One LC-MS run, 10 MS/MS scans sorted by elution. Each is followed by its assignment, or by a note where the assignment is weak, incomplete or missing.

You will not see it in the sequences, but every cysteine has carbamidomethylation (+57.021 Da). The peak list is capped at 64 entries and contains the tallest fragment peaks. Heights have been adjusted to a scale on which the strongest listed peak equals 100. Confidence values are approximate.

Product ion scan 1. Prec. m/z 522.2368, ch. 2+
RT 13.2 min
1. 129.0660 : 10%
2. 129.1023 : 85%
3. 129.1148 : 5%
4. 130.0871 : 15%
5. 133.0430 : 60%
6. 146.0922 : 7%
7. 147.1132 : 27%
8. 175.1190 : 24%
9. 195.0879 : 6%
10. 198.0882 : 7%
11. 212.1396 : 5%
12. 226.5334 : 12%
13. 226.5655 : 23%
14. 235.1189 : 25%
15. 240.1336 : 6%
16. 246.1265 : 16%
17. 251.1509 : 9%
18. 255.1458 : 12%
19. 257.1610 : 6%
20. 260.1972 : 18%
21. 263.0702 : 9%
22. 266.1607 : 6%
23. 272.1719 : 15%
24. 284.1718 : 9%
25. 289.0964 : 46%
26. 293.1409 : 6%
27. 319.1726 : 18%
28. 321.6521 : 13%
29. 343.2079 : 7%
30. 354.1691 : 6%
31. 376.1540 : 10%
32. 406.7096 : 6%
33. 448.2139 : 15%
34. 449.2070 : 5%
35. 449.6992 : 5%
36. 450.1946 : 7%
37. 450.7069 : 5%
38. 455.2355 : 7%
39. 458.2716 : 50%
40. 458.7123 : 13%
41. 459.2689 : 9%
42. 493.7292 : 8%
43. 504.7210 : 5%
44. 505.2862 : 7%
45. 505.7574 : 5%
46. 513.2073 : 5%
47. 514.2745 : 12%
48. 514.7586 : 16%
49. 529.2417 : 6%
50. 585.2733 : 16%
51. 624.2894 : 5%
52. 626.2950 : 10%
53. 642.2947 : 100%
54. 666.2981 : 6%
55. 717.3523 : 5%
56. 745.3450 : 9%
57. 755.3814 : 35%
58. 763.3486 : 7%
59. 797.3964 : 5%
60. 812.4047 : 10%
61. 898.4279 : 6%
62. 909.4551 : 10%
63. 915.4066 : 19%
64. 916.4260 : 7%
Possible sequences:
#1 GACIGHEGSR	99%
Monoisotopic mass: 1042.4614 Da | Mass error: -2.3 ppm | Cleavages seen: 8 of 9 | Order not fixed by the main ion series: G8-S9
Fragment assignments:
m/z 642.2947: y6
m/z 133.0430: immonium C(cam)
m/z 289.0964: b3
m/z 755.3814: y7
m/z 175.1190: y1
m/z 915.4066: y8
m/z 319.1726: y3
m/z 585.2733: y5
m/z 448.2139: y4
m/z 321.6521: y6++
m/z 129.0660: b2
m/z 493.7292: y9++
m/z 293.1409: y5++
m/z 449.2070: y8-H2O++
m/z 129.1148: immonium R
m/z 449.6992: y8-NH3++
m/z 624.2894: y6-H2O

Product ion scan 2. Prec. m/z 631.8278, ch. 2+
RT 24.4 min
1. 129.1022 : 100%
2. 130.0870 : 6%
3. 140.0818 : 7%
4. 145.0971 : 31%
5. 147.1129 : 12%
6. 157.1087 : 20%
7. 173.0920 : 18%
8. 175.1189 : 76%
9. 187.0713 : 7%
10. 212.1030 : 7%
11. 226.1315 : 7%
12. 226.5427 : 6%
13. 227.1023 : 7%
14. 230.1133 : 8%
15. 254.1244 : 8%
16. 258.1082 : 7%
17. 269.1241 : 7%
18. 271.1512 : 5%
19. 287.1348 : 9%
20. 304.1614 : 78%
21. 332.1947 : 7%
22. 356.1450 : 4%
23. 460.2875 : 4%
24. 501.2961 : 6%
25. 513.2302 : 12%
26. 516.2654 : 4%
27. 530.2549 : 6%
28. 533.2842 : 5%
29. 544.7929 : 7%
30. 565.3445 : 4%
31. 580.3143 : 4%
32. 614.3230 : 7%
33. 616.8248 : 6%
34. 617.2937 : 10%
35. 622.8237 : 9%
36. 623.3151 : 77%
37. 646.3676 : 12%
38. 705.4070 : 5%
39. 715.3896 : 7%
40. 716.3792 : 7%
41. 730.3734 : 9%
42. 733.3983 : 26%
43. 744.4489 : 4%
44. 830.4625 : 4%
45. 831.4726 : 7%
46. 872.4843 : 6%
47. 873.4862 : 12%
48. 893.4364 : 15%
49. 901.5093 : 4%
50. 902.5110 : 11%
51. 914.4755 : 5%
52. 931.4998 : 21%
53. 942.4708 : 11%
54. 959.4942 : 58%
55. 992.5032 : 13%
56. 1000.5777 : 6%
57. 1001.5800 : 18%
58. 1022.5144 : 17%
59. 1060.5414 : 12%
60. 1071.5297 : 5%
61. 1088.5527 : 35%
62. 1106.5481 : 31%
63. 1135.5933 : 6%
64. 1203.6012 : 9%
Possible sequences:
#1 RNVYLSPEER	99%
Monoisotopic mass: 1261.6415 Da | Mass error: -0.4 ppm | Cleavages seen: 8 of 9 | Order not fixed by the main ion series: P7-E8
Fragment assignments:
m/z 304.1614: y2
m/z 623.3151: p-NH3++
m/z 175.1189: y1
m/z 959.4942: b8
m/z 1106.5481: y9
m/z 733.3983: b6
m/z 931.4998: a8
m/z 157.1087: y1-H2O
m/z 893.4364: y7
m/z 992.5032: y8
m/z 513.2302: y4-NH3
m/z 646.3676: b5
m/z 942.4708: b8-NH3
m/z 617.2937: y5
m/z 622.8237: p-H2O++
m/z 287.1348: y2-NH3
m/z 730.3734: y6
m/z 254.1244: b2-NH3
m/z 715.3896: b6-H2O
m/z 716.3792: b6-NH3
m/z 227.1023: internal PE
m/z 530.2549: y4
m/z 533.2842: b4
m/z 271.1512: b2
m/z 705.4070: a6
m/z 356.1450: internal PEE

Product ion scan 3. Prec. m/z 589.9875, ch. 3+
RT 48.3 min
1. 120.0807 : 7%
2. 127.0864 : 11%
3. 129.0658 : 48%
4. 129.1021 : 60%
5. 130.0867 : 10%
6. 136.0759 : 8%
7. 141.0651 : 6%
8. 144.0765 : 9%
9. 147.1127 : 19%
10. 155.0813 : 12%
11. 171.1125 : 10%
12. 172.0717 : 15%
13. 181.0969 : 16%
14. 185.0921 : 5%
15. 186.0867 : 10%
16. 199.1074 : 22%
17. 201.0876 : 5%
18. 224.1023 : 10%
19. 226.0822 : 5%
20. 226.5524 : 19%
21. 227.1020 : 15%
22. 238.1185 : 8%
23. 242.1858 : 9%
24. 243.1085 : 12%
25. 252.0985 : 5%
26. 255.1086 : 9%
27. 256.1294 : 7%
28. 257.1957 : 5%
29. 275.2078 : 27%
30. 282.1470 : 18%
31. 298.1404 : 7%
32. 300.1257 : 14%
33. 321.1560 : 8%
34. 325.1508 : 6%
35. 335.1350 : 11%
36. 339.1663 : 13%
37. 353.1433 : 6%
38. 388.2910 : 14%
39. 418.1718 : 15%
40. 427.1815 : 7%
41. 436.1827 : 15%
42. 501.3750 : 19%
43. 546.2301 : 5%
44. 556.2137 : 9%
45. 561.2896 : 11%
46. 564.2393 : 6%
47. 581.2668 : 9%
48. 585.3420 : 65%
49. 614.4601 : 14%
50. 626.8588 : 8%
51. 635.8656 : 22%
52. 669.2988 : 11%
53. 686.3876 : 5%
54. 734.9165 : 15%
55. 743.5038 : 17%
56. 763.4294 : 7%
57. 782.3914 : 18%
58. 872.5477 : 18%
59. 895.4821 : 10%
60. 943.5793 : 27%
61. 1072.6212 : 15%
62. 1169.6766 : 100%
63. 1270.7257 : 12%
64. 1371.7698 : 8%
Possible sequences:
#1 GANGPTTPEAEEILIKK	99%
Monoisotopic mass: 1766.9414 Da | Mass error: -0.4 ppm | Cleavages seen: 15 of 16 | Order not fixed by the main ion series: G1-A2
Fragment assignments:
m/z 1169.6766: y10
m/z 585.3420: y10++
m/z 129.1021: y1-H2O
m/z 129.0658: b2
m/z 943.5793: y8
m/z 275.2078: y2
m/z 635.8656: y11++
m/z 199.1074: internal PT
m/z 147.1127: y1
m/z 501.3750: y4
m/z 872.5477: y7
m/z 743.5038: y6
m/z 181.0969: internal PT-H2O
m/z 734.9165: y13++
m/z 172.0717: internal NG
m/z 1072.6212: y9
m/z 227.1020: internal PE
m/z 388.2910: y3
m/z 614.4601: y5
m/z 1270.7257: y11
m/z 243.1085: b3
m/z 155.0813: internal GP
m/z 127.0864: internal GP-CO
m/z 130.0867: y1-NH3
m/z 171.1125: internal PT-CO
m/z 186.0867: internal AN
m/z 144.0765: internal NG-CO
m/z 581.2668: b7-H2O
m/z 242.1858: internal IK
m/z 1371.7698: y12
m/z 238.1185: internal GPT-H2O
m/z 626.8588: y11-H2O++
m/z 427.1815: internal PEAE
m/z 256.1294: internal GPT
m/z 298.1404: internal PEA
m/z 763.4294: y14++
m/z 201.0876: internal EA
m/z 257.1957: y2-H2O
m/z 226.0822: b3-NH3
m/z 686.3876: y12++

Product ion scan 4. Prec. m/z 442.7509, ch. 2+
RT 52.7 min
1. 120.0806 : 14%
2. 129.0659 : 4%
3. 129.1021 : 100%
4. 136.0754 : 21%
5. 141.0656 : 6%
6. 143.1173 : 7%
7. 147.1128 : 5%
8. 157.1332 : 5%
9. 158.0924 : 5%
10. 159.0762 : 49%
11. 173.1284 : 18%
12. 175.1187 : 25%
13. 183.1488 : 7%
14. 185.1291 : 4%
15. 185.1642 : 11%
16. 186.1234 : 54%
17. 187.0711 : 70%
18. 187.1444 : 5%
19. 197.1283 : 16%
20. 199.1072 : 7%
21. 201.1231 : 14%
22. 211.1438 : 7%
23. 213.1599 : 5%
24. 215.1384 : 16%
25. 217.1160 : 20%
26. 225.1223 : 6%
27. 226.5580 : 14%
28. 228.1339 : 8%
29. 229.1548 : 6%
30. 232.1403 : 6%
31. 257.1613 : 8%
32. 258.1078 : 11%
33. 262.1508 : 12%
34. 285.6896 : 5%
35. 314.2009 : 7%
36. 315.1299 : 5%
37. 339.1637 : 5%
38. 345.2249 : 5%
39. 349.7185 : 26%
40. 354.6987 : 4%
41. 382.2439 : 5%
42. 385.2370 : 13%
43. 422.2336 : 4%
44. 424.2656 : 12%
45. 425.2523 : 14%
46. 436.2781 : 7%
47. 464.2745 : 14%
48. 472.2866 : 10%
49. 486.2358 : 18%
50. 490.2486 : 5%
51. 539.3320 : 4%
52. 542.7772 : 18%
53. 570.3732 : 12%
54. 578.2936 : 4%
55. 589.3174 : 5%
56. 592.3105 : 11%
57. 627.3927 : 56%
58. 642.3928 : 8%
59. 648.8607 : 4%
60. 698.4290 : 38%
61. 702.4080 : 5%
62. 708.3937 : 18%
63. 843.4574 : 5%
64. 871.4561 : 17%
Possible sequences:
#1 DAAGKPLGR	99%
Monoisotopic mass: 883.4876 Da | Mass error: -0.4 ppm | Cleavages seen: 7 of 8 | Order not fixed by the main ion series: K5-P6
Fragment assignments:
m/z 187.0711: b2
m/z 627.3927: y6
m/z 159.0762: a2
m/z 698.4290: y7
m/z 349.7185: y7++
m/z 175.1187: y1
m/z 425.2523: y4-NH3
m/z 385.2370: y8++
m/z 424.2656: y4-H2O
m/z 570.3732: y5
m/z 258.1078: b3
m/z 257.1613: internal AGK
m/z 314.2009: y6++
m/z 232.1403: y2
m/z 285.6896: y5++
m/z 315.1299: b4
m/z 345.2249: y3
m/z 158.0924: y1-NH3

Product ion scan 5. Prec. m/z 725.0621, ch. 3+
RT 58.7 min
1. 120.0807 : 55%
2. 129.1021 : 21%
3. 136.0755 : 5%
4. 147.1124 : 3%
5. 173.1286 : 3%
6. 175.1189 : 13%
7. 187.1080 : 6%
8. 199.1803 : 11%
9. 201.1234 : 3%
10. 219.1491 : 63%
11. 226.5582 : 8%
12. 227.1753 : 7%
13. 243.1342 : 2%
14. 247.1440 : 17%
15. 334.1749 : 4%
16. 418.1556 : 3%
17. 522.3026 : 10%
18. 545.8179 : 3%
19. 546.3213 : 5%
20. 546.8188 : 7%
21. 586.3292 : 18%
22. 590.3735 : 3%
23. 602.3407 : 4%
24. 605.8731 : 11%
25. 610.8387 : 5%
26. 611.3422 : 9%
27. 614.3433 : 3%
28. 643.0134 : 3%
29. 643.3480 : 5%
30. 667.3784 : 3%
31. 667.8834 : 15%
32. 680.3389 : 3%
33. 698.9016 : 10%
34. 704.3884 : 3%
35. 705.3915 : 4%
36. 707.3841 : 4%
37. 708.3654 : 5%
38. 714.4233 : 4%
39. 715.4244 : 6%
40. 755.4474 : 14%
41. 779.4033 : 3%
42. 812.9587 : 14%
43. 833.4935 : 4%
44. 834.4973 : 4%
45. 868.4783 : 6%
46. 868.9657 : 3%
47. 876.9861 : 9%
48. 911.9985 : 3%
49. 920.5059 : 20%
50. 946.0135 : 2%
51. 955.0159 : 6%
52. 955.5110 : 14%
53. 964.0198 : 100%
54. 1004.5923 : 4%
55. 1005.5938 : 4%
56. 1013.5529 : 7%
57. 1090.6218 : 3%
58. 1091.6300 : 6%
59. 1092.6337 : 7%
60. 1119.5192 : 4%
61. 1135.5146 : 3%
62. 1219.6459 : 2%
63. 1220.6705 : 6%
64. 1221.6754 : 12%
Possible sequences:
#1 FVSSQDIADRLNIKPSQVR	99%
Monoisotopic mass: 2172.1651 Da | Mass error: -0.3 ppm | Cleavages seen: 11 of 18 | Order not fixed by the main ion series: A8-D9, R10-I13, P15-V18
Fragment assignments:
m/z 964.0198: y17++
m/z 219.1491: a2
m/z 120.0807: immonium F
m/z 920.5059: y16++
m/z 586.3292: y5
m/z 247.1440: b2
m/z 812.9587: y14++
m/z 755.4474: y13++
m/z 955.5110: y17-NH3++
m/z 175.1189: y1
m/z 605.8731: y10++
m/z 698.9016: y12++
m/z 876.9861: y15++
m/z 1013.5529: y18++
m/z 955.0159: y17-H2O++
m/z 187.1080: internal VS
m/z 868.4783: y15-NH3++
m/z 643.3480: y17+++ M+1
m/z 334.1749: b3
m/z 714.4233: y6
m/z 643.0134: y17+++
m/z 418.1556: internal SSQD
m/z 911.9985: y16-NH3++

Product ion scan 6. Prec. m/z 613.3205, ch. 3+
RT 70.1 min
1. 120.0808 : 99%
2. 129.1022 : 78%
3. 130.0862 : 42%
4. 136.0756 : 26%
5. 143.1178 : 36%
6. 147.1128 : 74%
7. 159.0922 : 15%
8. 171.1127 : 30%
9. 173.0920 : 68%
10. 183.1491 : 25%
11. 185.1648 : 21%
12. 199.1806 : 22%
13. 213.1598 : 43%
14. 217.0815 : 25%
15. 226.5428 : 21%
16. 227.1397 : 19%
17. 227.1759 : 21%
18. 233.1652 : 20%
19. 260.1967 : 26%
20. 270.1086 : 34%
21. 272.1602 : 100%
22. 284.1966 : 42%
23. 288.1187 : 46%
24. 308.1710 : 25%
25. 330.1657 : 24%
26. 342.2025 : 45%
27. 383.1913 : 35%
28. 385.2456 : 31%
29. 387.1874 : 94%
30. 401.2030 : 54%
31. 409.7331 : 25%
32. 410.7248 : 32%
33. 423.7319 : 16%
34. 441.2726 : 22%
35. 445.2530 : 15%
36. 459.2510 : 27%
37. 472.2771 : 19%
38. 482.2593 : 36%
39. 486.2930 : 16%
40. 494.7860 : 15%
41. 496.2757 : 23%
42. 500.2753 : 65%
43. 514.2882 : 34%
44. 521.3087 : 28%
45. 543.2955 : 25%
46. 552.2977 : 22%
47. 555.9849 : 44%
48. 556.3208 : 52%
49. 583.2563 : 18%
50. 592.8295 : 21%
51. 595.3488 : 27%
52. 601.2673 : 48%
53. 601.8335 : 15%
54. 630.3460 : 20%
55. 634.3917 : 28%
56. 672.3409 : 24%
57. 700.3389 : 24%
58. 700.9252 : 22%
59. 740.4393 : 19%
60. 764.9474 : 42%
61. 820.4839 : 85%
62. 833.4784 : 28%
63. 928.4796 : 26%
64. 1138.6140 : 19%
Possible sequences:
#1 RNDNTVPLSAAEFIYK	60%
Fragment assignments:
m/z 120.0808: immonium F
m/z 129.1022: y1-H2O
m/z 147.1128: y1
m/z 601.2673: b5
m/z 130.0862: y1-NH3
m/z 928.4796: y8
m/z 136.0756: immonium Y
m/z 700.3389: b6
m/z 672.3409: a6
m/z 1138.6140: y10
m/z 583.2563: b5-H2O

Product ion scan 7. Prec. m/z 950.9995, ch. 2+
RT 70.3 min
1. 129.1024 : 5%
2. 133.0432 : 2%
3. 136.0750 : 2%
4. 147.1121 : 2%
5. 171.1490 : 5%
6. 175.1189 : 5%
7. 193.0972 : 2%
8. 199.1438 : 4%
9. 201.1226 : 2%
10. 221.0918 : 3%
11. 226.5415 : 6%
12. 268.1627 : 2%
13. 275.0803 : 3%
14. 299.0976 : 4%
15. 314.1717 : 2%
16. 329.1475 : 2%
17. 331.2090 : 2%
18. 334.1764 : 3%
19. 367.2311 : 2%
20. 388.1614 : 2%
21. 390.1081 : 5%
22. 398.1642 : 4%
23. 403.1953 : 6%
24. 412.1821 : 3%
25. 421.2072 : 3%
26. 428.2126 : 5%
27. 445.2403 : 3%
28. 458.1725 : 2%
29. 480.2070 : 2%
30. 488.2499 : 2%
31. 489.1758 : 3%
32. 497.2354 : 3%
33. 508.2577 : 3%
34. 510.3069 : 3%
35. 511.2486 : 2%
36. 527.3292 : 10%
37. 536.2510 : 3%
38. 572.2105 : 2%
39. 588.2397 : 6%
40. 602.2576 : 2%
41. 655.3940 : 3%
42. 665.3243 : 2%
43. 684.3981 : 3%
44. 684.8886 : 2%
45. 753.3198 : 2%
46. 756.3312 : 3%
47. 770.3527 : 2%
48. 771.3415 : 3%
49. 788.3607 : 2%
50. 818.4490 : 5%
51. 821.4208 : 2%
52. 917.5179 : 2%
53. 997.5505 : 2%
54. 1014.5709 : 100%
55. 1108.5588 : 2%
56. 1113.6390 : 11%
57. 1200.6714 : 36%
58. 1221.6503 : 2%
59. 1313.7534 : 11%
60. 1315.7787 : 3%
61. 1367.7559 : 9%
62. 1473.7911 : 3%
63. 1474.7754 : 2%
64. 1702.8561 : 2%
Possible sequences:
#1 VVDNCISVPVYQPVGVR	99%
Monoisotopic mass: 1899.9877 Da | Mass error: -1.7 ppm | Cleavages seen: 13 of 16 | Order not fixed by the main ion series: P13-V14, G15-V16
Fragment assignments:
m/z 1014.5709: y9
m/z 1200.6714: y11
m/z 1313.7534: y12
m/z 1113.6390: y10
m/z 527.3292: y5
m/z 588.2397: b5
m/z 390.1081: internal DNC
m/z 428.2126: b4
m/z 171.1490: a2
m/z 818.4490: y7
m/z 175.1189: y1
m/z 199.1438: b2
m/z 655.3940: y6
m/z 275.0803: internal NC
m/z 1473.7911: y13
m/z 489.1758: internal VDNC
m/z 510.3069: y5-NH3
m/z 997.5505: y9-NH3
m/z 314.1717: b3
m/z 770.3527: b7-H2O
m/z 133.0432: immonium C(cam)
m/z 329.1475: internal VDN
m/z 388.1614: internal NCI
m/z 331.2090: y3
m/z 1702.8561: y15
m/z 488.2499: internal PVYQ
m/z 136.0750: immonium Y
m/z 917.5179: y8
m/z 201.1226: internal IS
m/z 788.3607: b7

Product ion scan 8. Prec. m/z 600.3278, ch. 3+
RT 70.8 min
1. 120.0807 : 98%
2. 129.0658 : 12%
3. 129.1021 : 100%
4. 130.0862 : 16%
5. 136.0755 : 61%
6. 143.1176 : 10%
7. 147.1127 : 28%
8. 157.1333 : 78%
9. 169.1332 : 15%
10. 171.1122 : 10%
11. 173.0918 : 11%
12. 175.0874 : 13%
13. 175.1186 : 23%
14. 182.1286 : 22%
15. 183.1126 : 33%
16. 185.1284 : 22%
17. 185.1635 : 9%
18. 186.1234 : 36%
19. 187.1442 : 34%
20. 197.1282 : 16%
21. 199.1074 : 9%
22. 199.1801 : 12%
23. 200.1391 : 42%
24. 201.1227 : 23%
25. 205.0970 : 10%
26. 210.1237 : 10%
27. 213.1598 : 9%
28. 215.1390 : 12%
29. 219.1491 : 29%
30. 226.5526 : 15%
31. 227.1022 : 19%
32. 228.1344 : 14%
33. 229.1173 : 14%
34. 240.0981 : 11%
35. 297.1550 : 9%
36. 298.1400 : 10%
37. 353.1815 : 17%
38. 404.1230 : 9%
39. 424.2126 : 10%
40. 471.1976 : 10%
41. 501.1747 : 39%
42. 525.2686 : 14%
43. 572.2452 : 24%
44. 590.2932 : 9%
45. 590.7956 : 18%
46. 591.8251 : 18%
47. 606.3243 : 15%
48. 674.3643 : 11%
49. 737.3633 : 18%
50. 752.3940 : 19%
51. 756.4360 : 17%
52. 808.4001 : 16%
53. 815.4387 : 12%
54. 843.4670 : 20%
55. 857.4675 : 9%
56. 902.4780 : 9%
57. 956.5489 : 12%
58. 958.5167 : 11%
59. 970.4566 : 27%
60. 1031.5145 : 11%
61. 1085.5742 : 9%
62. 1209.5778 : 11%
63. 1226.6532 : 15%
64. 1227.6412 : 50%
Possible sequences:
#1 EQLVFPEISPDQIKR	90%
Monoisotopic mass: 1797.9625 Da | Mass error: -0.5 ppm | Cleavages seen: 5 of 14 | Order not fixed by the main ion series: E1-F5, P6-E7, P10-K14
Fragment assignments:
m/z 120.0807: immonium F
m/z 200.1391: y3-NH3++
m/z 175.1186: y1
m/z 843.4670: y7
m/z 591.8251: y10++
m/z 353.1815: b3-H2O
m/z 756.4360: y6
m/z 956.5489: y8
m/z 240.0981: b2-H2O

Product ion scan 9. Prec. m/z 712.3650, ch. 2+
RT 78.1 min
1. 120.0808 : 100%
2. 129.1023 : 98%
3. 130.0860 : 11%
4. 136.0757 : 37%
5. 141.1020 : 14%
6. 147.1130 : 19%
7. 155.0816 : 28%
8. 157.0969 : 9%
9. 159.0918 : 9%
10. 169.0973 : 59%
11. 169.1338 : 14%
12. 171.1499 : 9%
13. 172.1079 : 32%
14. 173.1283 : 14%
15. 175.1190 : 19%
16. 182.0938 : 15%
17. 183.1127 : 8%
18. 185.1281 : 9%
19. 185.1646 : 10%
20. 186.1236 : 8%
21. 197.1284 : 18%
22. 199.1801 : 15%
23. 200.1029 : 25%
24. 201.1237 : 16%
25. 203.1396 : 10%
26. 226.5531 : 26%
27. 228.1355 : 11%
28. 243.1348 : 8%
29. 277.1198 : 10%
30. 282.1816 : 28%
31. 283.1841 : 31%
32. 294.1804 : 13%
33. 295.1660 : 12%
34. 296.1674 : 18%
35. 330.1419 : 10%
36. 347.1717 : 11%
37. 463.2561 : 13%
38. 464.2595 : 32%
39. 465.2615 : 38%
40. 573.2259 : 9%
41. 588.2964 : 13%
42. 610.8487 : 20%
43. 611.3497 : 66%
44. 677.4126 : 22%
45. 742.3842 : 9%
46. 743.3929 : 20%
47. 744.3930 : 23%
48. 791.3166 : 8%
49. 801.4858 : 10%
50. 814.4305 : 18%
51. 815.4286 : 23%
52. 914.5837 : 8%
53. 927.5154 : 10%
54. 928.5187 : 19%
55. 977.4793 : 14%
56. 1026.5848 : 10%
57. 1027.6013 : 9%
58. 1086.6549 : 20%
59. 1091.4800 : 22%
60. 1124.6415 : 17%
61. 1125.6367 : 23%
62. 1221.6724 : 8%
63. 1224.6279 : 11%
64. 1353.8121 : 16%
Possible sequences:
#1 QAFEDAFKGNLIA	30%
Fragment assignments:
m/z 120.0808: immonium F
m/z 172.1079: a2
m/z 200.1029: b2
m/z 1091.4800: b10-NH3
m/z 182.0938: b2-H2O
m/z 347.1717: b3
m/z 1224.6279: y11
m/z 330.1419: b3-NH3
m/z 203.1396: y2
m/z 185.1281: y2-H2O
m/z 573.2259: b5-H2O

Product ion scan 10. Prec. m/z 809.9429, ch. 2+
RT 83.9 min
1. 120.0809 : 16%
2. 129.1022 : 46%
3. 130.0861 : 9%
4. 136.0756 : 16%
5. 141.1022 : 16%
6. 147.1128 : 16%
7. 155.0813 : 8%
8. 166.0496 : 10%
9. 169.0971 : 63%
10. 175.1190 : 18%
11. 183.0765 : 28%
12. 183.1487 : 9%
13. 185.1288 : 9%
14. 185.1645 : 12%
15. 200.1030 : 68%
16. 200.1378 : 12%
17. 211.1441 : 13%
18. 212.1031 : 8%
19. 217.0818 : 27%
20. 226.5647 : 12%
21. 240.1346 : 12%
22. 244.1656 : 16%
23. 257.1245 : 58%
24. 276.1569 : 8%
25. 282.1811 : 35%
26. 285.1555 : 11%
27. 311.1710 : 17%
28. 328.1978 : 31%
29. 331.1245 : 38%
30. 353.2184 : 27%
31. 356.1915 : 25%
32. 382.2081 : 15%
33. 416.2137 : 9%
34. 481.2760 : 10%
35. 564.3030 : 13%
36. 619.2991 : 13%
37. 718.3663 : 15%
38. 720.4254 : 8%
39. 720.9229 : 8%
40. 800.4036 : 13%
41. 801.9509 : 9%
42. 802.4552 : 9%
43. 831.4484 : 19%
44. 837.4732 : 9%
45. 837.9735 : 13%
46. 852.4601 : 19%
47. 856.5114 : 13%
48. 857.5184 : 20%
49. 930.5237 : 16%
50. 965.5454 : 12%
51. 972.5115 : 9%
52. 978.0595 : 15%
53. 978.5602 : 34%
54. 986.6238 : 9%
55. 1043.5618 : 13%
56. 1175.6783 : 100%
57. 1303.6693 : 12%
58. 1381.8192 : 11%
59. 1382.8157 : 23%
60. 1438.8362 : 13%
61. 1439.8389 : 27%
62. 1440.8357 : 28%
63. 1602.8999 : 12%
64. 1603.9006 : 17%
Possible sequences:
#1 SENIPLIYTVNSLR	40%
#2 SENLPLIYTVNSLR	40%
Fragment assignments for the first candidate:
m/z 1175.6783: y10
m/z 331.1245: b3
m/z 217.0818: b2
m/z 852.4601: y7
m/z 175.1190: y1
m/z 136.0756: immonium Y
m/z 965.5454: y8

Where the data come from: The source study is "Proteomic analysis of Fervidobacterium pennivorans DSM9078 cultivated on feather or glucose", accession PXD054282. Taxonomy: Fervidobacterium pennivorans DSM 9078. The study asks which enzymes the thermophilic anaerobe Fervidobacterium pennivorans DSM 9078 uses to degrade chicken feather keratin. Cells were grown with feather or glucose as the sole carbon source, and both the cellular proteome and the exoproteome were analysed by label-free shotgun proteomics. Proteins were extracted by bead-beating, briefly run into SDS-PAGE as a single band, alkylated and digested with trypsin. Peptides were analysed on an Orbitrap Exploris 480 in data-dependent mode and quantified by spectral counting. Digestion enzyme: trypsin. MS used: Orbitrap Exploris 480.